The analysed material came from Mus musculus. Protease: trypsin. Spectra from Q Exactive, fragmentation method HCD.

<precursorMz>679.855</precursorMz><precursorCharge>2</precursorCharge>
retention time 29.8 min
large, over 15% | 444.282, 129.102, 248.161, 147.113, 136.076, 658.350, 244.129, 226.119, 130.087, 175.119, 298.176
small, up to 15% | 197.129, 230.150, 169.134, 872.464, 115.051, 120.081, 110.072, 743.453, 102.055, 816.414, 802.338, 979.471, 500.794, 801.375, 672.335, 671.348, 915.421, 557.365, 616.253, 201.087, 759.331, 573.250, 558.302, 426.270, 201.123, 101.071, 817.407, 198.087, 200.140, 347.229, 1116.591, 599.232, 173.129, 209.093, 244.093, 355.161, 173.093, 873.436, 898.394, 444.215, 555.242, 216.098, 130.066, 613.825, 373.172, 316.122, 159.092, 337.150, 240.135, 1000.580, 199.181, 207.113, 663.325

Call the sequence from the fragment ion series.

The 2+ precursor at m/z 679.855 corresponds to a neutral mass of 1357.695 Da.

y ladder from the C-terminus, baseline water + proton = 19.018:
y1 147.113: +128.095 = K
y2 248.161: +101.048 = T
y3 347.229: +99.068 = V
y4 444.282: +97.053 = P
y5 557.365: +113.083 = L/I
y6 743.453: +186.088 = W
y8 1000.580: +257.127 = maybe A + W, or E + K; order not shown
Going from the last y ion to the whole peptide (MH+): 358.12 = a gap that this step does not resolve

b ions in order from the N-terminus, measured from a proton (1.007):
b? 115.051: +114.044 = a mass that would fit N, or G + G
b? 244.093: +129.042 = E
b? 616.253: +372.160 = a mass that would fit W + W
b? 802.338: +186.085 = W
b? 915.421: +113.083 = L/I

The complement of y 1000.580 lies 115.04 from b 244.093: D

Partial sequence: [114.044 Da]ED[257.127 Da]WLPVTK. Leu and Ile weigh the same, so both are written L.

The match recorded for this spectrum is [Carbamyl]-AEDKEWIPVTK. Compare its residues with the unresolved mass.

[Carbamyl]-A accounts for the 114.044 gap (calc. 114.043).
KE accounts for the 257.127 gap (calc. 257.138).
Peptide mass: 1357.688 Da (calculated).

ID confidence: probable
Peak assignments: {"y4": 444.282, "y1-H2O": 129.102, "y2": 248.161, "y1": 147.113, "int(DK)": 244.129, "y1-NH3": 130.087, "int(PVT)": 298.176, "int(PV)": 197.129, "y2-H2O": 230.150, "int(PV-CO)": 169.134, "b1": 115.051, "y6": 743.453, "imm E": 102.055, "b6": 802.338, "y8(2+)": 500.794, "b7": 915.421, "y5": 557.365, "b5": 616.253, "y9(2+)": 558.302, "y4-H2O": 426.270, "int(VT)": 201.123, "y3": 347.229, "b5-NH3": 599.232, "int(VT-CO)": 173.129, "b2": 244.093, "int(EDK-H2O)": 355.161, "b7-NH3": 898.394, "a2": 216.098, "y10-H2O(2+)": 613.825, "int(EDK)": 373.172, "imm W": 159.092, "y8": 1000.580}